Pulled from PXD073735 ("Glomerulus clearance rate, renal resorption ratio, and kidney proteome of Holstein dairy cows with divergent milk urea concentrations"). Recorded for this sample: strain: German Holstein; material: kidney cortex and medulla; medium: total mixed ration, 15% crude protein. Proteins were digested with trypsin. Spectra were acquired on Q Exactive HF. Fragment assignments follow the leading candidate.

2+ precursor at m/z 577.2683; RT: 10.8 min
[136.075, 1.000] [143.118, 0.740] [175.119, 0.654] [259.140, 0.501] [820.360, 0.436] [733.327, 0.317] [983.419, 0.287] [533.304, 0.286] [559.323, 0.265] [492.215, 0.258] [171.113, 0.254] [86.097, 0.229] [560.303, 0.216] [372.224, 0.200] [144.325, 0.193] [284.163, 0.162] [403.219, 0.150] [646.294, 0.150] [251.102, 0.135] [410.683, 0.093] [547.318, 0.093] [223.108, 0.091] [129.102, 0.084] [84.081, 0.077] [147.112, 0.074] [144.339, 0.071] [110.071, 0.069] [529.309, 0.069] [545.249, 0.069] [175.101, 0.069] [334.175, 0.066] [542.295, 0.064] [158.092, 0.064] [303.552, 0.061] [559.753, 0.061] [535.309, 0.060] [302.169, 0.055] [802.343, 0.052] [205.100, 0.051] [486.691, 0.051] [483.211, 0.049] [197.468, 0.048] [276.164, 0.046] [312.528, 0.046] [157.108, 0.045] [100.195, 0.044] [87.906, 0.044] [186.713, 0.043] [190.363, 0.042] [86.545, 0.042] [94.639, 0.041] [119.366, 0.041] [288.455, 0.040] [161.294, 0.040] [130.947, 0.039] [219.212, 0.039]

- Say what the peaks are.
  y1	147.112
y4	545.249
y5	646.294
y6	733.327
y7	820.360
y7(2+)	410.683
y8	983.419
y8(2+)	492.215
b2	171.113
b3	334.175
y1-H2O	129.102
y7-H2O	802.343
y8-H2O(2+)	483.211
a2	143.118
YS-CO internal	223.108
YS internal	251.102
Imm-K-NH3	84.081
Imm-L/I	86.097
Imm-H	110.071
Imm-Y	136.075

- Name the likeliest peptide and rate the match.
  GIYSSTSC[+71.0371]HK
ID confidence: 0.99

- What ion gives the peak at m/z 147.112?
  m/z: 147.112 | Ion: y1 | Description: the last residue (K), charge 1+

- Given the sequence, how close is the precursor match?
  Referenced to the computed m/z of 577.2690, the error is -1.1 ppm.

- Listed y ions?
  y1, y4, y5, y6, y7 and y8.